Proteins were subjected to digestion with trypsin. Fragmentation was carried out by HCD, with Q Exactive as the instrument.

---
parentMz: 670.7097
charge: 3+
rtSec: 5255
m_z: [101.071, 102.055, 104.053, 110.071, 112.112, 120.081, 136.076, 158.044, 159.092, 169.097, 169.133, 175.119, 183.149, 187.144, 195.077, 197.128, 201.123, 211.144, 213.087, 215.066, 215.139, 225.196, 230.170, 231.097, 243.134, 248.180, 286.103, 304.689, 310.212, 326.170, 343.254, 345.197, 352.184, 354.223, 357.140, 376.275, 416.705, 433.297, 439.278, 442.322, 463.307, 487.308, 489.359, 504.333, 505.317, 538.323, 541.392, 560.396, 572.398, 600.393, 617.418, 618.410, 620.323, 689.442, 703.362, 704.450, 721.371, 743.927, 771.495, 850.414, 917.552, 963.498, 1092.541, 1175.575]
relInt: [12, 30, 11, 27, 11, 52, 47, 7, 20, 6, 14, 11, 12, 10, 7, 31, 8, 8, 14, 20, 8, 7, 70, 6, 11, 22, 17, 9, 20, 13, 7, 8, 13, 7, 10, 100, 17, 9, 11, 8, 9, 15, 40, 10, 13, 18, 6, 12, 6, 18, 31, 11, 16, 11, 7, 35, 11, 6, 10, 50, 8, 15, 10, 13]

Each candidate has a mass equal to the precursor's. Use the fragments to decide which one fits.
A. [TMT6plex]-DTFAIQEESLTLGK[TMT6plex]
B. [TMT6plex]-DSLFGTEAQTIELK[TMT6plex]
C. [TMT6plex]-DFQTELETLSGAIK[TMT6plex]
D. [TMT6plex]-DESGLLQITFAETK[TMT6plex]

Answer: C

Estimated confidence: confident
Peak identities: 101.071 = imm(Q) | 102.055 = imm(E) | 120.081 = imm(F) | 230.170 = whole tag | 345.197 = b1 | 376.275 = y1 | 489.359 = y2 | 560.396 = y3 | 600.393 = y4-NH3 | 617.418 = y4 | 620.323 = b3 | 703.362 = b4-H2O | 704.450 = y5 | 721.371 = b4 | 850.414 = b5 | 963.498 = b6 | 1092.541 = b7 | 1175.575 = b8-H2O